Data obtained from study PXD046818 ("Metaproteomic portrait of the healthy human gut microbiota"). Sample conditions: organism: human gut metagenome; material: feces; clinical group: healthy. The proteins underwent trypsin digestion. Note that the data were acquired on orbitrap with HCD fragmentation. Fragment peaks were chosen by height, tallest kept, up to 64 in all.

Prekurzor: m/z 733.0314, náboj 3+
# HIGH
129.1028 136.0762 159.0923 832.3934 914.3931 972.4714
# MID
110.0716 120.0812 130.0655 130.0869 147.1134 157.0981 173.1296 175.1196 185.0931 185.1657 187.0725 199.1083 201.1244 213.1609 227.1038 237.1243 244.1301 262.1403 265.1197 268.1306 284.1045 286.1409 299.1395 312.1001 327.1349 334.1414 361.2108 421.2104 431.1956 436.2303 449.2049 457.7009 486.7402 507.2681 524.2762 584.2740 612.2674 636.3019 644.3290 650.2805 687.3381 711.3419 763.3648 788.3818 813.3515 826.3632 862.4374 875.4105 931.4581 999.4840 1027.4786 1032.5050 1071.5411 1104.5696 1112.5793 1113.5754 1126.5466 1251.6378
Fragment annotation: y(1) at 147.11; y(2) at 262.14; y(3) at 361.21; y(4) at 524.28; y(5) at 687.34; y(6) at 788.38; y(7) at 875.41; y(8) at 972.47; y(8)++ at 486.74; y(9) at 1071.54; b(2) at 265.12; b(6) at 636.30; b(8) at 914.39; b(8)++ at 457.70; b(9) at 1027.48; b(10) at 1126.55; y(1)-H2O at 129.10; y(1)-NH3 at 130.09; y(2)-H2O at 244.13; a(2) at 237.12; a(9) at 999.48; internal-PS-CO at 157.10; internal-PS at 185.09; internal-LV-CO at 185.17; internal-LV at 213.16; internal-PST-H2O at 268.13; internal-PST at 286.14; internal-YY-CO at 299.14; internal-YY at 327.13; internal-PSTY at 449.20; internal-PSTYY at 612.27; internal-PSTYYV at 711.34; immonium Y at 136.08
First choice: TYKDGAYDLVVPSTYYVDK
Probability: 99%
Modifications: none
Precursor error: +4.4 ppm
Intensity explained: 63%
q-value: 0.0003
Measured neutral mass: 2196.072 Da
Stretches of unproven order: T1-Y2, K3-A6, Y7-D8